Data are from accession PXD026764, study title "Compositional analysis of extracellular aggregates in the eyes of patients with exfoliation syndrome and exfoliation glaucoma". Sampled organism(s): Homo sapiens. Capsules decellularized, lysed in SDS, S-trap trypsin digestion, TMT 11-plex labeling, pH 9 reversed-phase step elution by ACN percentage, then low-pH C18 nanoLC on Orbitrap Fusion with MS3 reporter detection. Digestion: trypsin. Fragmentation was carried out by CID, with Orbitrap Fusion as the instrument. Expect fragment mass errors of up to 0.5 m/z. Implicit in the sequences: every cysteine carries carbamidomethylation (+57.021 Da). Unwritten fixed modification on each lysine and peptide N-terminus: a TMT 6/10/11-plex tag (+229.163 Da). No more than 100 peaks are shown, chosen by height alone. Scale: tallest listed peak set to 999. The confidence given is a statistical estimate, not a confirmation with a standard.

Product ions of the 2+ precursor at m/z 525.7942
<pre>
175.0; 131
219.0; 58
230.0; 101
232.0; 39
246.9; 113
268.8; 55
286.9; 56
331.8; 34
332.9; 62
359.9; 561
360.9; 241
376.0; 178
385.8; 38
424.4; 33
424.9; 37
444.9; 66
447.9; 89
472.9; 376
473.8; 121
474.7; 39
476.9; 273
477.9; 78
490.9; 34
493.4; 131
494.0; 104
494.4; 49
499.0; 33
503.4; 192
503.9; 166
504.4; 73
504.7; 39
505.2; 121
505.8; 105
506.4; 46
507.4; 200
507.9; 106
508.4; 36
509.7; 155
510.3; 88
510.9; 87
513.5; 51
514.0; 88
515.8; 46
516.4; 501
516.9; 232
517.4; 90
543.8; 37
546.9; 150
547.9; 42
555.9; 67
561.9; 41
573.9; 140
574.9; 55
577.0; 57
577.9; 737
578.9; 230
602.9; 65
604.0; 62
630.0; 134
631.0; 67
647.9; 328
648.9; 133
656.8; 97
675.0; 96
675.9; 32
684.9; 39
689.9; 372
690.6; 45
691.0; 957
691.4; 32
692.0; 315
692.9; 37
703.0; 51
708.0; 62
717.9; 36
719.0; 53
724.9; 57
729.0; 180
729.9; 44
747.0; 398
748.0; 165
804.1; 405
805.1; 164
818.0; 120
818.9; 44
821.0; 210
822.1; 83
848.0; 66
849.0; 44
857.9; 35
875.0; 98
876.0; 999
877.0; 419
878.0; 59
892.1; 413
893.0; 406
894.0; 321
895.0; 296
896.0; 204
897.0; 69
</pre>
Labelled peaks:
  175.0 y_1
  503.9 y_4
  602.9 y_5
  689.9 y_6
  447.9 b_2
  546.9 b_3
  647.9 b_4
  747.0 b_5
  876.0 b_6
  286.9 y_2-NH3
  385.8 y_3-NH3
  630.0 b_4-H2O
  332.9 a_1
  516.4 parent-H2O^2
  547.9 b_3 isotope
  631.0 b_4-H2O isotope
  648.9 b_4 isotope
  748.0 b_5 isotope
  877.0 b_6 isotope
ID: MSVTVER
How sure: probable, 90%
Other contenders: none in contention
Molecular formula: C41[13C]4H80N11[15N]O14S
Calculated mass: 1049.5742 Da
Bond coverage: 6 of 6
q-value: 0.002
Source protein: Laminin subunit alpha-5 (LAMA5, O15230)
Organism: Homo sapiens
Peptide ends: one end was not made by the enzyme
Order not fixed by the main ion series: none